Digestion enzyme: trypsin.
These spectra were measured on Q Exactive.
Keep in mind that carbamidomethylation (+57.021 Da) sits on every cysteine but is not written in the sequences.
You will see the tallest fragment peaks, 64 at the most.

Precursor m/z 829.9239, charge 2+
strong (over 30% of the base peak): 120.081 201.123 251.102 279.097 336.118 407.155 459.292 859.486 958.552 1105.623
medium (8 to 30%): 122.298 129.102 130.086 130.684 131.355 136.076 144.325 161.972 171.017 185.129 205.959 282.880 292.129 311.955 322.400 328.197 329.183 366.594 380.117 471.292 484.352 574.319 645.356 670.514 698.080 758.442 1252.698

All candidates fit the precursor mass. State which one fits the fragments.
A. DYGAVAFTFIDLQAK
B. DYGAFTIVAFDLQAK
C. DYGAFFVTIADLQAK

Answer: C (DYGAFFVTIADLQAK). Matches (b and y ions) = 6 for A, 7 for B and 11 for C.

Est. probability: 99%
Labelled peaks: 120.08 -> F immonium | 129.10 -> y1-H2O+ | 130.09 -> y1-NH3+ | 136.08 -> Y immonium | 185.13 -> int(IA) | 201.12 -> y2-NH3+ | 251.10 -> a2+ | 279.10 -> b2+ | 292.13 -> int(YGA) | 328.20 -> y3-H2O+ | 329.18 -> y3-NH3+ | 336.12 -> b3+ | 407.16 -> b4+ | 459.29 -> y4+ | 574.32 -> y5+ | 645.36 -> y6+ | 758.44 -> y7+ | 859.49 -> y8+ | 958.55 -> y9+ | 1105.62 -> y10+ | 1252.70 -> y11+